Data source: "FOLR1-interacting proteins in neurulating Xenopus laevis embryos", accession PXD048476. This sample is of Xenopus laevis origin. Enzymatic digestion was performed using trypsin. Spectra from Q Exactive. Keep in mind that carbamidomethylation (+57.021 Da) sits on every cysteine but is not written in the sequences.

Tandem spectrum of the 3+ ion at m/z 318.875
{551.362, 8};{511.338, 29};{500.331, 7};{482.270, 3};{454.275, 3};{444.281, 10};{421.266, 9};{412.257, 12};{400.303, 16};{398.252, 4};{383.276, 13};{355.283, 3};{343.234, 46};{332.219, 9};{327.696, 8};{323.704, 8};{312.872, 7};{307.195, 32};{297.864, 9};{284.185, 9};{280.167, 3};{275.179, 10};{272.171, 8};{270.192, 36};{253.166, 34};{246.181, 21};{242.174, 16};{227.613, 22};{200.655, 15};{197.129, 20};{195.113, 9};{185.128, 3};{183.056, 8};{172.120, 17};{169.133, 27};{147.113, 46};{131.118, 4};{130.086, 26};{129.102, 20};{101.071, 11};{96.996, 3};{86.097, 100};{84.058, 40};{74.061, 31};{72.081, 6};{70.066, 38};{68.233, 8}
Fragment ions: 147.113 is y1 +K, 74.061 is y1++, 246.181 is y2 +V, 343.234 is y3 +P, 172.120 is y3++, 444.281 is y4 +T, 421.266 is y7++ +RIQ, 270.192 is b2 +LR, 383.276 is b3 +I, 511.338 is b4 +Q, 129.102 is y1-H2O, 130.086 is y1-NH3, 412.257 is y7-H2O++, 253.166 is b2-NH3, 355.283 is a3, 312.872 is prec-H2O+++, 169.133 is internal PV-CO, 197.129 is internal PV, 398.252 is internal RIQ, 70.066 is imm P, 72.081 is imm V, 86.097 is imm L/I, 101.071 is imm Q
Best match: LRIQTPVK, 0.99
Modifications: none | Elemental formula: C43H79N13O11 | Share of listed intensity explained: 69% | Bonds covered: 7 of 7